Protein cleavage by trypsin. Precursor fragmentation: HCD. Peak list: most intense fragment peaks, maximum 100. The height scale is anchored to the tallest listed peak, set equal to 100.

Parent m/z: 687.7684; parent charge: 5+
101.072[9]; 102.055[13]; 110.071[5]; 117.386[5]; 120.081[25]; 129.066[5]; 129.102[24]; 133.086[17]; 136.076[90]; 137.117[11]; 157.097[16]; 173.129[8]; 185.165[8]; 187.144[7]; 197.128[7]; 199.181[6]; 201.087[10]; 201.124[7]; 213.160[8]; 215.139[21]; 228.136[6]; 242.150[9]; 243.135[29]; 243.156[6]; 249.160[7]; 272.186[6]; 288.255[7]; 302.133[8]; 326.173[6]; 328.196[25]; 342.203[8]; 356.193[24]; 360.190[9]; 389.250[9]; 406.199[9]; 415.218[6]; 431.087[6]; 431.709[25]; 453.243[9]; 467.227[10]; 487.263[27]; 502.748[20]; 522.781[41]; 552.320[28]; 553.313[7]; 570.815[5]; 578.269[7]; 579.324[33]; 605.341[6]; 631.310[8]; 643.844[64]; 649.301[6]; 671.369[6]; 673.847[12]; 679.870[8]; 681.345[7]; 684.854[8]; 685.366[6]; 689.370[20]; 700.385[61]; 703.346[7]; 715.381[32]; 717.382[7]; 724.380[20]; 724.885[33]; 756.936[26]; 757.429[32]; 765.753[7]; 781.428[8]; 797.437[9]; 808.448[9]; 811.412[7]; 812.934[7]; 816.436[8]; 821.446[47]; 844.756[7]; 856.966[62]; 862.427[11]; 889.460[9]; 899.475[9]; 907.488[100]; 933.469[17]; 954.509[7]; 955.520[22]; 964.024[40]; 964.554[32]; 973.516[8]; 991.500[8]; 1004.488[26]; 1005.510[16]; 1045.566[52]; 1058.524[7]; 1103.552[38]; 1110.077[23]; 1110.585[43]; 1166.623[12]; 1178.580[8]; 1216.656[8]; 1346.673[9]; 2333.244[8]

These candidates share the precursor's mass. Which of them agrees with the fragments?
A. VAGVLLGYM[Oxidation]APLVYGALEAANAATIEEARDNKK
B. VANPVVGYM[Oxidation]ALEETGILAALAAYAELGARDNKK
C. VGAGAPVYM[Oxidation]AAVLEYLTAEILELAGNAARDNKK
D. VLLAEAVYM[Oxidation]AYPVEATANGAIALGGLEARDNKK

C fits best. For the b and y ions, the match counts are 4 for A, 2 for B, 26 for C and 3 for D.

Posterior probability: 99%
Matched peaks:
101.072	internal-GA-CO
102.055	E immonium
129.066	internal-GA
129.102	a2
136.076	Y immonium
157.097	b2
185.165	internal-VL-CO
187.144	internal-LT-CO
197.128	internal-PV
201.087	internal-AE
213.160	internal-VL
215.139	internal-LT
228.136	b3
242.150	internal-AAV
243.135	internal-LE
302.133	internal-TAE
328.196	a5
342.203	internal-VLE
356.193	b5
360.190	internal-PVY
389.250	y3
406.199	internal-LEY
415.218	internal-LTAE
453.243	b6
487.263	y9++
522.781	y10++
552.320	b7
570.815	y11-NH3++
579.324	y11++
605.341	y17+++
643.844	y12++
649.301	internal-PVYM[Oxidation]AA
700.385	y13++
715.381	b8
756.936	y14++
812.934	y15-NH3++
821.446	y15++
856.966	y16++
862.427	b9
899.475	y8-NH3
907.488	y17++
955.520	y9-H2O
964.024	y18++
973.516	y9
1004.488	b11
1045.566	y19++
1103.552	b12
1110.077	y20++
1110.585	y20++ M+1
1166.623	y21++
1216.656	b13